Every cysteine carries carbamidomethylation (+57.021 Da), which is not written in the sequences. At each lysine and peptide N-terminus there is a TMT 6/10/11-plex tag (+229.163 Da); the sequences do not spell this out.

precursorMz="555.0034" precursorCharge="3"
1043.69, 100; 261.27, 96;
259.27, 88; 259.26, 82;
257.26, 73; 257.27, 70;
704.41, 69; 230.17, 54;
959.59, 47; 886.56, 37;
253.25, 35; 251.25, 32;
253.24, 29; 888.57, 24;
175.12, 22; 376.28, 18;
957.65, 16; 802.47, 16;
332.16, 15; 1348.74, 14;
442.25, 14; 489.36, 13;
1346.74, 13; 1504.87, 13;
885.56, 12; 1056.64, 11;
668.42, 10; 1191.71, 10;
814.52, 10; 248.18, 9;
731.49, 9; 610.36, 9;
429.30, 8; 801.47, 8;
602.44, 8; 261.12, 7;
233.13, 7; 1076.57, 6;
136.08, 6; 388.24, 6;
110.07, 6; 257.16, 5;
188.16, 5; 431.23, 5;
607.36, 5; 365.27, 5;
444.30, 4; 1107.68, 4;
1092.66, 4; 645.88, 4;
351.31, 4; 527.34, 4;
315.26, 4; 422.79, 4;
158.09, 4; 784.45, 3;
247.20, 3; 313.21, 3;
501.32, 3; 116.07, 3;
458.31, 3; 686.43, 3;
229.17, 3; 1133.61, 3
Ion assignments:
175.12  y1
444.30  y4
607.36  y5
704.41  y6
1076.57  y10
422.79  b4^2
959.59  b5
1056.64  b6
610.36  b7^2
645.88  b8^2
158.09  y1-NH3
257.16  y2-NH3
136.08  imm(Y)
230.17  whole tag
Ranking: {"KGLSDPYAVVR": "99%"}
Formula: C70[13C]8H129N17[15N]2O20; Precursor error: +0.8 ppm; Matched intensity: 21%; Bonds covered: 7 of 10; Protein match: Extended synaptotagmin-2 (MGAL_10B067209, A0A8B6FLN2); Protein positions: 207-217; Measured neutral mass: 1661.988 Da; Residues the ladder does not order: G2-S4

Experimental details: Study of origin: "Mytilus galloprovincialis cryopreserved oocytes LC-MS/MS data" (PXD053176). The sample is from Mytilus galloprovincialis. Digestion: trypsin. Measured on LTQ Orbitrap Elite.